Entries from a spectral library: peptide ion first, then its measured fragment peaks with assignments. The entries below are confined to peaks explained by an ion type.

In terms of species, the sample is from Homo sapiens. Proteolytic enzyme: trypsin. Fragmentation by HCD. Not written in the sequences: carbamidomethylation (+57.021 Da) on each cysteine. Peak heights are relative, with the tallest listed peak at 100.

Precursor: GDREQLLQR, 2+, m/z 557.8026
101.072	13	immonium Q
112.087	22	immonium R-NH3
158.093	18	y1-NH3+
173.056	14	b2+
175.119	100	y1+
286.151	20	y2-NH3+
303.177	17	y2+
312.131	12	b3-NH3+
329.158	16	b3+
416.262	24	y3+
458.199	11	b4+
463.265	25	y7-NH3++
471.779	93	y7++
529.347	22	y4+
548.798	10	parent-H2O++
549.289	16	parent-NH3++
586.258	22	b5+
640.380	17	y5-NH3+
657.405	35	y5+
671.348	25	a6+
699.343	41	b6+
768.438	15	y6-H2O+
784.433	25	a7+
786.449	41	y6+
812.428	39	b7+
912.490	22	a8+
940.486	27	b8+
Chance of being right: 0.99